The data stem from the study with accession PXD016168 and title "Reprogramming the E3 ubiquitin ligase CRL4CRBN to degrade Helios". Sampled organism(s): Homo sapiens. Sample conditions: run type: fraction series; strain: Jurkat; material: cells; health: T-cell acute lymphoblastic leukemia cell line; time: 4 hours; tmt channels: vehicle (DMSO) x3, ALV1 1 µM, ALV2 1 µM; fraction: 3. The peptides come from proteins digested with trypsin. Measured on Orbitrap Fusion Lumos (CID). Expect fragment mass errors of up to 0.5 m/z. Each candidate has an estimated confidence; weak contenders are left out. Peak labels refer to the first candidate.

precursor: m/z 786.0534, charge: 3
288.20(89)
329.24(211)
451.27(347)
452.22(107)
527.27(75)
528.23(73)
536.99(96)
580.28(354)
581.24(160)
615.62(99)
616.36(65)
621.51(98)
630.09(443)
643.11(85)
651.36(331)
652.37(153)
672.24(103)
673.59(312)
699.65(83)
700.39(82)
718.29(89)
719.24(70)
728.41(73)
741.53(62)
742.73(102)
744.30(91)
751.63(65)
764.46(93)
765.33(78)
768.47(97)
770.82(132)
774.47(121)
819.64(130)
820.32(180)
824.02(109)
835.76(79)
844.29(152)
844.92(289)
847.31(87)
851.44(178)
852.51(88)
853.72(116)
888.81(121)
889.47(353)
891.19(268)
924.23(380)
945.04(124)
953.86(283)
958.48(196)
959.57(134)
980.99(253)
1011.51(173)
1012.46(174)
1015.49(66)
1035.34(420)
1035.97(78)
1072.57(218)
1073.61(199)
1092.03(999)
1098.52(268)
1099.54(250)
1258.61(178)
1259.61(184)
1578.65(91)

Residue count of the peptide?
Length: 19 residues.

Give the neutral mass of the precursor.
Neutral mass = 3 × (m/z − 1.00728) = 2355.138 Da.

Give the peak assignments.
y2+ +IR: 288.20
y3+ +Y: 451.27
y4+ +E: 580.28
y5+ +A: 651.36
y6+ +L: 764.46
y7+ +S: 851.44
y8+ +C[+57.0215]: 1011.51
y9+ +S: 1098.52
y10++ +W: 643.11
y12++ +GG: 699.65
b1+ +[+229.1629]-V: 329.24
b3+ +PT: 527.27
b5+ +SN: 728.41
b7+ +TE: 958.48
b8+ +G: 1015.49
b9+ +G: 1072.57
b9++: 536.99
b10+ +W: 1258.61
b10++: 630.09
b11++ +S: 673.59
b14++ +C[+57.0215]SL: 853.72
b15++ +A: 888.81
b16++ +E: 953.86
b17++ +Y: 1035.34
b12-H2O++: 744.30
y3+ 13C: 452.22
y4+ 13C: 581.24
y5+ 13C: 652.37
y7+ 13C: 852.51
b7+ 13C: 959.57

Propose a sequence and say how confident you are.
[+229.1629]-VPTSNTEGGWSC[+57.0215]SLAEYIR [almost certain, 99%]

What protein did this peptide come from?
E3 ubiquitin-protein ligase UBR4 (UBR4, Q5T4S7), residues 5110 to 5128.

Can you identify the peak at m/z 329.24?
m/z 329.24, ion b1+, the first residue (V), charge 1+.

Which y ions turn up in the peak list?
y2, y3, y4, y5, y6, y7, y8, y9, y10 and y12.

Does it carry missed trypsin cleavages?
The peptide contains none.